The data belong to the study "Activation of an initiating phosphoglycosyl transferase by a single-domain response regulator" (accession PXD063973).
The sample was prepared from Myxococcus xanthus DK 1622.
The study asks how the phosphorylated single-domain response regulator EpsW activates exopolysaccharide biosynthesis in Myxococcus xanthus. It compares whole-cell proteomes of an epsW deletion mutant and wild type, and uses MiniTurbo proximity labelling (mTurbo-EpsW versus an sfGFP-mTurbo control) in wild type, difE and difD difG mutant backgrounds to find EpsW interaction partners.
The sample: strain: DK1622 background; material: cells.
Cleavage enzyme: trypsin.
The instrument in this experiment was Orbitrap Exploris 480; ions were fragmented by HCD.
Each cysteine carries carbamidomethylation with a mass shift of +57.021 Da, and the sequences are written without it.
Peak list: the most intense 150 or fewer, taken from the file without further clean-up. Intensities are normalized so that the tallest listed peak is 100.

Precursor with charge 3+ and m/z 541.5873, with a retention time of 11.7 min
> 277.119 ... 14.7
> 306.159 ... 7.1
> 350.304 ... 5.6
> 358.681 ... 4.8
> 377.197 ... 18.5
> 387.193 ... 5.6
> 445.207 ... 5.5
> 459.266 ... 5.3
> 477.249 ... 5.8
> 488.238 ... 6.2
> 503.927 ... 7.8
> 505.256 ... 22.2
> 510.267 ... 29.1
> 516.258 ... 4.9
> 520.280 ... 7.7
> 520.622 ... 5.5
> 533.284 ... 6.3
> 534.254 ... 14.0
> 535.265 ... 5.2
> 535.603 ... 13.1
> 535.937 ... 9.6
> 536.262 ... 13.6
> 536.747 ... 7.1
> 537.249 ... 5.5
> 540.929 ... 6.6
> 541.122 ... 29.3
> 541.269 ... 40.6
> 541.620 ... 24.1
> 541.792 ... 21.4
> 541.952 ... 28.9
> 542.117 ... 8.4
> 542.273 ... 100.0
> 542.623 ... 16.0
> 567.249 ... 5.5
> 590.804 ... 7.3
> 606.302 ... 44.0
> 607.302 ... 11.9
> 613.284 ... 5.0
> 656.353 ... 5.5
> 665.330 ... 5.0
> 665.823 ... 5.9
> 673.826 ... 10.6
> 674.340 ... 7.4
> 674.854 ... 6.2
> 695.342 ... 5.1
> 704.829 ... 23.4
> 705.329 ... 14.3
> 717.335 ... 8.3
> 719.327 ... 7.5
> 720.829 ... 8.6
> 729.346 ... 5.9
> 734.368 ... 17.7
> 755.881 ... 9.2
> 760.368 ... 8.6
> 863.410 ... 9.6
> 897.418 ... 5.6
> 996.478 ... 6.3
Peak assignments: 277.119: b2, 306.159: y2, 358.681: y6-H2O 2+, 377.197: y3, 445.207: b7 2+, 488.238: y4-NH3, 505.256: y4, 534.254: b4, 536.747: y9-NH3 2+, 537.249: y9-NH3 2+ iso1, 606.302: y5, 607.302: y5 iso1, 673.826: y11 2+, 717.335: y6-NH3, 729.346: y12-H2O 2+, 734.368: y6, 760.368: b6, 863.410: y7
Peptide call: FEKEPEEQTQAMR, 99%
Elemental formula: C68H107N19O25S | Precursor mass error: -0.3 ppm | Matched intensity: 30% | Cleavages seen: 8 of 12 | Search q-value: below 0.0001 | Source protein: DUF2314 domain-containing protein (MXAN_3332, Q1D742) | Location: 269-281 | Order not fixed by the main ion series: F1-E2, K3-E4, P5-E6, M12-R13